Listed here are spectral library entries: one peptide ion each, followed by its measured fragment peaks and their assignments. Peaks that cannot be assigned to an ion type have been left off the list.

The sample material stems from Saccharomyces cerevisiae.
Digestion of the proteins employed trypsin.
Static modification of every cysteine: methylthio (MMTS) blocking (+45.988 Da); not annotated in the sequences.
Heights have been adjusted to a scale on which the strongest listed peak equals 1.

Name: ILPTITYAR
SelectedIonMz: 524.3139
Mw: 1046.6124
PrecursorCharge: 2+
mz_array: [136.076, 175.119, 199.181, 227.176, 409.223, 411.231, 510.268, 623.353, 724.406, 821.455]
intensity_array: [0.15, 0.10, 0.51, 0.13, 0.07, 0.48, 0.32, 0.50, 0.56, 1.00]
label: ["immonium Y", "y1", "a2", "b2", "y3", "y7^2+", "y4", "y5", "y6", "y7"]
Probability: 99%

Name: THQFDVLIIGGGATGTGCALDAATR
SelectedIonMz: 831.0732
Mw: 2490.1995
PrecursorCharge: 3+
mz_array: [110.072, 120.081, 175.120, 239.115, 367.179, 418.244, 477.762, 533.272, 646.354, 717.391, 728.339, 813.423, 841.424, 866.392, 923.411, 954.508, 1024.462, 1067.591, 1081.482, 1182.529, 1424.622]
intensity_array: [0.19, 0.66, 0.29, 0.20, 0.12, 0.34, 0.12, 0.19, 0.20, 0.30, 0.48, 0.11, 1.00, 0.23, 0.59, 0.79, 0.28, 0.17, 0.56, 0.34, 0.23]
label: ["immonium H", "immonium F", "y1", "b2", "b3", "y4", "b8^2+", "y5", "y6", "y7", "b6", "b17^2+", "b7", "y8", "y9", "b8", "y10", "b9", "y11", "y12", "y16"]
Probability: 99%